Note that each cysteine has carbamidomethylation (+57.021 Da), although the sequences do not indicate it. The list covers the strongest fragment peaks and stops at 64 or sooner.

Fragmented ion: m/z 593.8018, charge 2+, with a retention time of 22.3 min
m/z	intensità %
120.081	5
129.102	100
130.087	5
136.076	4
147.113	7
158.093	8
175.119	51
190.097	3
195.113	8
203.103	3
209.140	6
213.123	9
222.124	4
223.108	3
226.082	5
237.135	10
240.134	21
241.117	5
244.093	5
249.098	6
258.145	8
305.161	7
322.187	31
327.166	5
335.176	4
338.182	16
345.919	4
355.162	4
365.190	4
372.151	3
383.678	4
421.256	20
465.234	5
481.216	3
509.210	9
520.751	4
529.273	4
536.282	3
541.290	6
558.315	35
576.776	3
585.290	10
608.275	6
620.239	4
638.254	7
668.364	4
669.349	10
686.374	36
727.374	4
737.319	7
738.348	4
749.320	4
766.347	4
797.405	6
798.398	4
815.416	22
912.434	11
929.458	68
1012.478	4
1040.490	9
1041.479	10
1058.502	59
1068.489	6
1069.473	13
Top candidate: KENEQHVFR [99%]
Elemental formula: C51H79N17O16 | Calculated monoisotopic mass: 1185.5891 Da | Error: -0.0 ppm | Intensity explained: 67% | Cleavages seen: 8 of 8 | Neutral mass: 1185.589 Da | Order taken from the database: none
Marked peaks: y7 (929.458), y8 (1058.502), y1 (175.119), y5 (686.374), y4 (558.315), y2 (322.187), y6 (815.416), b2-18 (240.134), y3 (421.256), y7-17 (912.434), y5-17 (669.349), precursor-17^2 (585.290), int. HV (237.135), y8-17 (1041.479), y8-18 (1040.490), int. NEQH (509.210), b2 (258.145), y1-17 (158.093), y2-17 (305.161), y4-17 (541.290), int. HV-28 (209.140), y6-18 (797.405), int. EN (244.093), int. EN-18 (226.082), imm. F (120.081), b2-17 (241.117), y7^2 (465.234), b3-17 (355.162), b6 (766.347), y8-18^2 (520.751), b6^2 (383.678), b8 (1012.478), y5-17^2 (335.176), b6-17 (749.320), int. NEQ (372.151)

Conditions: Proteins were cut into peptides with trypsin. Data acquired on Q Exactive.